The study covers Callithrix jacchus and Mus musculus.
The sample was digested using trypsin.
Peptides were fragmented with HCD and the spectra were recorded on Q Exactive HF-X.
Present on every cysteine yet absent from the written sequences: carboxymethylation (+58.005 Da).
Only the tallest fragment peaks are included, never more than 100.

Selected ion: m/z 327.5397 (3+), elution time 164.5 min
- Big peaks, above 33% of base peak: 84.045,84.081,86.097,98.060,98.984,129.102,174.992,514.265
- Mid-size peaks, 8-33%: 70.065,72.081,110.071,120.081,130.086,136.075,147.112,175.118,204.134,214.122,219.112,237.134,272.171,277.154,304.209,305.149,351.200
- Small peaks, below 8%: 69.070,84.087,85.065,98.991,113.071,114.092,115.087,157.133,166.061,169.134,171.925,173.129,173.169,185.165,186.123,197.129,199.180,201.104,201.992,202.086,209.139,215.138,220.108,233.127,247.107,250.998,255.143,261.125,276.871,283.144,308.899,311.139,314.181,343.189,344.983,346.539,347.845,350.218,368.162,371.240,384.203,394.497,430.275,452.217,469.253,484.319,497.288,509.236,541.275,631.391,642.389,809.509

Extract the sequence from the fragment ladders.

A neutral mass of 979.597 Da follows from the precursor at m/z 327.5397 with charge 3+.

y fragments, read from the C-terminus, starting with one water and one proton (19.018):
y1 175.118: +156.100 = R
y2 272.171: +97.053 = P
y3 371.240: +99.069 = V
y4 484.319: +113.079 = L/I
y5 631.391: +147.072 = F
Step from the final y ion to the whole peptide (MH+): 349.21 = residues not identified by this step

Here is the b series, read from the N-terminus and starting from a proton (1.007):
b 350.218: +349.211 = residues not identified by this step
b 497.288: +147.070 = F

Reading, N- to C-terminus: [349.211]FLVPR (unresolved stretches are given as masses). L stands for leucine or isoleucine, which have the same mass.

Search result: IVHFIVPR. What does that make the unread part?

IVH weighs 349.211, for the gap of 349.211.
Calculated mass 979.597 Da; observed 979.597 Da.

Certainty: high
Fragment matches: imm. P (70.065); imm. V (72.081); imm. L/I (86.097); imm. H (110.071); imm. F (120.081); y1 (175.118); a2 (185.165); y3++ (186.123); y2-NH3 (255.143); y2 (272.171); b3 (350.218); y3 (371.240); internal-VHF (384.203); y4 (484.319); b4 (497.288); y5 (631.391)